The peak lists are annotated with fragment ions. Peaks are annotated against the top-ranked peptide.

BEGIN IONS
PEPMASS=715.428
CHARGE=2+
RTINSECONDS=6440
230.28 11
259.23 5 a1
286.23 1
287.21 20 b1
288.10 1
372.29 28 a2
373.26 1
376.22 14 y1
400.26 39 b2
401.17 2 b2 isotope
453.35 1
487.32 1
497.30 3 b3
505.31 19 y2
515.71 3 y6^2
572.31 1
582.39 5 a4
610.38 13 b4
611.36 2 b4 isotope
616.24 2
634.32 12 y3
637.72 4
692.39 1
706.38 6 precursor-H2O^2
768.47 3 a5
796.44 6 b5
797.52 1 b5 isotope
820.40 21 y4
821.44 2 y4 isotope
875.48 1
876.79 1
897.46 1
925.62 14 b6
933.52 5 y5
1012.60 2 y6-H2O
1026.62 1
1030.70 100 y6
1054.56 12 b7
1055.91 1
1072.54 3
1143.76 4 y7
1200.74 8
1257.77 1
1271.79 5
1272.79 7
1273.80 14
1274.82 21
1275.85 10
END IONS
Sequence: (tmt)-GLPIWEEK(tmt), probability 0.99
Modifications: a TMT 6/10/11-plex tag on the N-terminus and a TMT 6/10/11-plex tag on K8
Elemental formula: C62[13C]8H110N12[15N]2O17
Share of listed intensity explained: 77%
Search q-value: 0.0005
Taxon: Paratrimastix pyriformis
Order taken from the database: none

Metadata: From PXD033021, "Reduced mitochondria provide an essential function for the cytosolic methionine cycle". This sample is of Paratrimastix pyriformis origin. Experimental condition: material: cells; tmt channels: differential centrifugation subcellular fractions (LOPIT). The enzyme used for digestion was trypsin. Spectra were recorded on Orbitrap Fusion using CID fragmentation. The fragment scans are low resolution (about ±0.5 m/z).